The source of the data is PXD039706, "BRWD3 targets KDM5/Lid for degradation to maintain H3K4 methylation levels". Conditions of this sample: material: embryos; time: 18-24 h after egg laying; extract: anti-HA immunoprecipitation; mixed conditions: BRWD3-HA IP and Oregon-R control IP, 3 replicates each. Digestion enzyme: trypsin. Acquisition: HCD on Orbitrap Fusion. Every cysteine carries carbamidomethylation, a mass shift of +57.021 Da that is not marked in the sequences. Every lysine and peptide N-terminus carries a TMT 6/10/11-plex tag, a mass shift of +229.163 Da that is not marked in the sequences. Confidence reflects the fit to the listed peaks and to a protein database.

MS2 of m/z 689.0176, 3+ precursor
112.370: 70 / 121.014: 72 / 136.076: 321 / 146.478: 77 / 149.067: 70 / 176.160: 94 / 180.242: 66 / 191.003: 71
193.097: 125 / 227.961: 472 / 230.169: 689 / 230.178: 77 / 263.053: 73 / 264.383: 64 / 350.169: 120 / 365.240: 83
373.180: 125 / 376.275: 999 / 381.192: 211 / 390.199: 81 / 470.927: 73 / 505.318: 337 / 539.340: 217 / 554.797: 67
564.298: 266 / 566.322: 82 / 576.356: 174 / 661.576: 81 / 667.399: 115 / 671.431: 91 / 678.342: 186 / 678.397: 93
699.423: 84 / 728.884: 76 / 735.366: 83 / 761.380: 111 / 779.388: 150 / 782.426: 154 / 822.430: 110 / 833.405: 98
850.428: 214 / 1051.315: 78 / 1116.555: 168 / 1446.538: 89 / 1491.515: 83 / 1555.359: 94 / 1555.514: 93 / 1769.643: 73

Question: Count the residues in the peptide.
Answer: Residue count: 15.

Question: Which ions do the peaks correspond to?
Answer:
mz,ion
136.076,immonium Y
230.169,cleaved tag
365.240,a1
376.275,y1
539.340,y2
564.298,b3
667.399,y3
678.342,b4
761.380,b5-H2O
779.388,b5
782.426,y4
822.430,a6
833.405,b6-NH3
850.428,b6
1116.555,y8

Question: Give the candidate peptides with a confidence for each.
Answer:
  YGNNTAVGGGYDQYK	99%

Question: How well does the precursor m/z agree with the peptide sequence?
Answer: Calculated m/z 689.0179 implies an error of -0.4 ppm.